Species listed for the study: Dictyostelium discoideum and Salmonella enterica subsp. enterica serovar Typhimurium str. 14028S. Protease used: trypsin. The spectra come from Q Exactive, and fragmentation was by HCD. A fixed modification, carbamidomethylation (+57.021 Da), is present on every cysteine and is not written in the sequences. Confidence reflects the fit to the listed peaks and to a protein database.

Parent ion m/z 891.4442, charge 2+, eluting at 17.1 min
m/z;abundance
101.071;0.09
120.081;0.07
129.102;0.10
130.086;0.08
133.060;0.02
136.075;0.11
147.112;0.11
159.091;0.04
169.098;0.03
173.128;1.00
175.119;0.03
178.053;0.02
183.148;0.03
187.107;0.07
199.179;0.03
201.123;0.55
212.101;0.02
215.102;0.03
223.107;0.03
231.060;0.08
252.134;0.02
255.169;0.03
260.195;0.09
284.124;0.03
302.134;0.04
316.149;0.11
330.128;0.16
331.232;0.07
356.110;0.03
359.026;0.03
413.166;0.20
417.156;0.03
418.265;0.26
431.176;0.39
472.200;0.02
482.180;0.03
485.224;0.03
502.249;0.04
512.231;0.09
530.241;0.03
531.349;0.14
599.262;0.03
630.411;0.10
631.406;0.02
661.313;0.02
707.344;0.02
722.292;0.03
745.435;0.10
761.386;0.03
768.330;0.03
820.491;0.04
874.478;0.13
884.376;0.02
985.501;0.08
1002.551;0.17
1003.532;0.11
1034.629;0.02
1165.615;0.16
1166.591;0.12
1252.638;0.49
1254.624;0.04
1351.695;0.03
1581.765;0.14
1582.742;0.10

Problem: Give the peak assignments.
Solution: [(147.112, "y(1) +K"), (260.195, "y(2) +L"), (331.232, "y(3) +A"), (418.265, "y(4) +S"), (531.349, "y(5) +I"), (630.411, "y(6) +V"), (745.435, "y(7) +D"), (874.478, "y(8) +E"), (1002.551, "y(9) +Q"), (1165.615, "y(10) +Y"), (1252.638, "y(11) +S"), (1351.695, "y(12) +V"), (1581.765, "y(14) +DD"), (201.123, "b(2) +TV"), (316.149, "b(3) +D"), (431.176, "b(4) +D"), (530.241, "b(5) +V"), (129.102, "y(1)-18"), (130.086, "y(1)-17"), (985.501, "y(9)-17"), (413.166, "b(4)-18"), (512.231, "b(5)-18"), (599.262, "b(6)-18"), (173.128, "a(2)"), (502.249, "a(5)"), (169.098, "VS-18 internal"), (187.107, "VS internal"), (215.102, "VD internal"), (231.060, "DD internal"), (284.124, "DVS-18 internal"), (302.134, "DVS internal"), (330.128, "VDD internal"), (472.200, "QEDV internal"), (101.071, "Q immonium"), (136.075, "Y immonium")]

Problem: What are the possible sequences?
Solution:
1. TVDDVSYQEDVISALK: 99%